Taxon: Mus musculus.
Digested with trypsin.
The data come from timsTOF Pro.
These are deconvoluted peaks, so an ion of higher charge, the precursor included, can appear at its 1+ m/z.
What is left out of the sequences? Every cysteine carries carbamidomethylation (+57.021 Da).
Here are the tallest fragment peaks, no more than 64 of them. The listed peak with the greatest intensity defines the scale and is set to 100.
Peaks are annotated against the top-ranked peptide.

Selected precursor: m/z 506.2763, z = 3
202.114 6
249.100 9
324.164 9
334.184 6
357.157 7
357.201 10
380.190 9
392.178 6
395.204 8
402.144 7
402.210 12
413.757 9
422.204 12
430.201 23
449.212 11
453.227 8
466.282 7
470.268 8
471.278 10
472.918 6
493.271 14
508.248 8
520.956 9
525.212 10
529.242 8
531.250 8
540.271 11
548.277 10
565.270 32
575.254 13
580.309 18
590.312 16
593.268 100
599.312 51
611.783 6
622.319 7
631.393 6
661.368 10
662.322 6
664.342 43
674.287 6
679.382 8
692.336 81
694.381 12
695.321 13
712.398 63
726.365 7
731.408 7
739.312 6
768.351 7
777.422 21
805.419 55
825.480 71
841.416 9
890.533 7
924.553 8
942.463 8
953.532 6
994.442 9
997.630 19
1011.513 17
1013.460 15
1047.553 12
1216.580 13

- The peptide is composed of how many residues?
  A total of 13 residues.

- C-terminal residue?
  Lysine (K).

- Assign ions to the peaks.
  y4 at 470.268, y5 +E at 599.312, y6 +L at 712.398, y7 +L at 825.480, y8 +V at 924.553, b4 at 430.201, b5 +Y at 593.268, b6 +V at 692.336, b7 +L at 805.419, b9 +LE at 1047.553, y6-H2O at 694.381, b5-H2O at 575.254, a4 at 402.210, a5 at 565.270, a6 at 664.342, a7 at 777.422, HSV internal at 324.164, LEH internal at 380.190

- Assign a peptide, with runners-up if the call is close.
  RADSYVLLEHSVK, probability 99%

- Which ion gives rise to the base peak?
  m/z 593.268 is due to b5, that is, the first 5 residues (RADSY), charge 1+.